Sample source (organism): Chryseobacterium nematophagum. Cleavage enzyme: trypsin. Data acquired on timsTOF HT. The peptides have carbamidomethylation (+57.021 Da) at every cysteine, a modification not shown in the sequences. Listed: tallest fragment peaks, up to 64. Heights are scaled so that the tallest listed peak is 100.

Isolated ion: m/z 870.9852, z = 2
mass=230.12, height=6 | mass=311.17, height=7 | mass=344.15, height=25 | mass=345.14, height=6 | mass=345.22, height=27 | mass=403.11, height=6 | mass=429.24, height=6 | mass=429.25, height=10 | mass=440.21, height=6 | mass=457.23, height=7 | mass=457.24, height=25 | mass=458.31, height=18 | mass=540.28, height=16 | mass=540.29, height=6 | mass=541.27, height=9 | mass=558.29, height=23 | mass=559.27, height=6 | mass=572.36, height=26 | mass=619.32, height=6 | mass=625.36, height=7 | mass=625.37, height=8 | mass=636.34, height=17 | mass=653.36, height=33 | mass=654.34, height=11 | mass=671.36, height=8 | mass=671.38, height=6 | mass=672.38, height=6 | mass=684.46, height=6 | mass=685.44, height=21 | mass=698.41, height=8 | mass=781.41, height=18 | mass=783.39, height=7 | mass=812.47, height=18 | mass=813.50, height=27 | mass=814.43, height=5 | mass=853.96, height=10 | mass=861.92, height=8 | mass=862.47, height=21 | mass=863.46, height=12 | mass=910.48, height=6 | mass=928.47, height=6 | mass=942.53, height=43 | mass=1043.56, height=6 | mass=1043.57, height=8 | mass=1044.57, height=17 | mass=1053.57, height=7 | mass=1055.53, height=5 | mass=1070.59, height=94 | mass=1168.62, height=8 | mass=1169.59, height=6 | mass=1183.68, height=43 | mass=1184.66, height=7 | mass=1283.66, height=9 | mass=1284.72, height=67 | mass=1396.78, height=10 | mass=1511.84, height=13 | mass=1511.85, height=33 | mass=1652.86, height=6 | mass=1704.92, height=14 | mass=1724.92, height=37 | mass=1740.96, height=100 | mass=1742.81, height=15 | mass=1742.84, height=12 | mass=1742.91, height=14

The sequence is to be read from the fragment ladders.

A precursor at m/z 870.9852 with charge 2+ means a neutral mass of 1739.956 Da.

y-ion series, C-terminus onward, starting at 19.018 (water plus a proton):
y(n) 345.22: +326.20 = a gap, not read here
y(n) 458.31: +113.09 = L/I
y(n) 572.36: +114.05 = N
y(n) 685.44: +113.08 = L/I
y(n) 813.50: +128.06 = Q
y(n) 942.53: +129.03 = E
y(n) 1070.59: +128.06 = Q
y(n) 1183.68: +113.09 = L/I
y(n) 1284.72: +101.04 = T
y(n) 1511.85: +227.13 = perhaps A + R, or L/I + N, or Q + V (order unknown)
Last y ion to whole peptide (MH+): 229.11 = perhaps Q + T (order unknown)

Reading the b ions from the N-terminus, with a proton (1.007) as the start:
b2 230.12: +229.11 = perhaps Q + T (order unknown)
b3 344.15: +114.03 = N
b4 457.24: +113.09 = L/I
b5 558.29: +101.05 = T
b6 671.38: +113.09 = L/I
b8 928.47: +257.09 = perhaps C(+57.02) + P, or E + Q (order unknown)
b(n) 1169.59: +241.12 = a gap, not read here

Sequence with mass gaps: {229.11}NLTLQEQLNL{326.20}. I and L are not distinguished.

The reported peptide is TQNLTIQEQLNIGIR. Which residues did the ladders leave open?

TQ weighs 229.106, for the gap of 229.11.
GIR weighs 326.207, for the gap of 326.20.
The peptide's calculated mass is 1739.953 Da.

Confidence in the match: very strong, 99%
Peak identities:
* 230.12 = b2
* 344.15 = b3
* 345.22 = y3
* 440.21 = b4-NH3
* 457.24 = b4
* 458.31 = y4
* 540.28 = b5-H2O
* 541.27 = b5-NH3
* 558.29 = b5
* 572.36 = y5
* 653.36 = b6-H2O
* 654.34 = b6-NH3
* 671.38 = b6
* 685.44 = y6
* 781.41 = b7-H2O
* 813.50 = y7
* 862.47 = parent-NH3++
* 910.48 = b8-H2O
* 928.47 = b8
* 942.53 = y8
* 1053.57 = y9-NH3
* 1070.59 = y9
* 1169.59 = b10
* 1183.68 = y10
* 1283.66 = b11
* 1284.72 = y11
* 1511.85 = y13
* 1740.96 = parent